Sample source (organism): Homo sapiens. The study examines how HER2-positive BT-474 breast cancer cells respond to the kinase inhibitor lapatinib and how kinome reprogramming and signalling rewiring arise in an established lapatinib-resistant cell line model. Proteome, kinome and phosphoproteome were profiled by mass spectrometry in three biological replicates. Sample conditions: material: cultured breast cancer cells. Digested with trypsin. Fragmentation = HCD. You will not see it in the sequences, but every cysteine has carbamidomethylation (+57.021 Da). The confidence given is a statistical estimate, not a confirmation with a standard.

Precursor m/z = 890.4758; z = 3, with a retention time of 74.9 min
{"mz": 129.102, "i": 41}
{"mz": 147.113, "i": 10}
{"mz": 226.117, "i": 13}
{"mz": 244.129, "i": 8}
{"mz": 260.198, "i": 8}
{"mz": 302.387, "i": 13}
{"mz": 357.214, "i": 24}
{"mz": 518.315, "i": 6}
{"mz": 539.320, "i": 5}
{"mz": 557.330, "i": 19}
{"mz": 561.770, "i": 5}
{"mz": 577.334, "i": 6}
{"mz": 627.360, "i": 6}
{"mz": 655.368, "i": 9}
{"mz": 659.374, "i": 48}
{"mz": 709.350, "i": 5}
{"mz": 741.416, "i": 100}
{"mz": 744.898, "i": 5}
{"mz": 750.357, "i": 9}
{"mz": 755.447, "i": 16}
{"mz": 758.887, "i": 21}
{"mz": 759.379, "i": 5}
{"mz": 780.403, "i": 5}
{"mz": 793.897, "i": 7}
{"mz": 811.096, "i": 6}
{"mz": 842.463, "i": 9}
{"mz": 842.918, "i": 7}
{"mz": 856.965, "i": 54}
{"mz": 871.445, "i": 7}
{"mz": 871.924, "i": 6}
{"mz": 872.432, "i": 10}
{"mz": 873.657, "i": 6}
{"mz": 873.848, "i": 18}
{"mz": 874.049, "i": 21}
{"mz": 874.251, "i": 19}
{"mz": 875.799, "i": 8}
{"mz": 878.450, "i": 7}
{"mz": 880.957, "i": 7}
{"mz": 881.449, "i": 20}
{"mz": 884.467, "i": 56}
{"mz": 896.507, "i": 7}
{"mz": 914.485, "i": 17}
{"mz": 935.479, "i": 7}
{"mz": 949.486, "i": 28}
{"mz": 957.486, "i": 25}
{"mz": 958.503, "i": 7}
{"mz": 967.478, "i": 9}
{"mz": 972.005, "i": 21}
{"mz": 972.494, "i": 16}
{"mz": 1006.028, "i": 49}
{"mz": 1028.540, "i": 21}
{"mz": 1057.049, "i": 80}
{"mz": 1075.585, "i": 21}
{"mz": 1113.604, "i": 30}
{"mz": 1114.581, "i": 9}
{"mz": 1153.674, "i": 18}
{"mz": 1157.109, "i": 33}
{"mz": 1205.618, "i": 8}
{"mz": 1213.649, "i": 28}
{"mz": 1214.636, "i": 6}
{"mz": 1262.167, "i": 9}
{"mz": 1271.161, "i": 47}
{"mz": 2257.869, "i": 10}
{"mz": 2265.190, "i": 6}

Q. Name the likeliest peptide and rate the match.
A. KDLSLGLDDSRTNTPQGVLPSSQLK 99%

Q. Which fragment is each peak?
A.
- 147.113: y1
- 260.198: y2
- 659.374: y6
- 577.334: y11^2
- 856.965: y16^2
- 914.485: y17^2
- 972.005: y18^2
- 1028.540: y19^2
- 1057.049: y20^2
- 1157.109: y22^2
- 1213.649: y23^2
- 1271.161: y24^2
- 244.129: b2
- 357.214: b3
- 557.330: b5
- 842.463: b8
- 957.486: b9
- 758.887: b14^2
- 871.445: b16^2
- 949.486: b18^2
- 1006.028: b19^2
- 1205.618: b23^2
- 1262.167: b24^2
- 129.102: y1-H2O
- 226.117: b2-H2O
- 539.320: b5-H2O
- 884.467: precursor-H2O^3

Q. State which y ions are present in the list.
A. y1, y2, y6, y11, y16, y17, y18, y19, y20, y22, y23 and y24.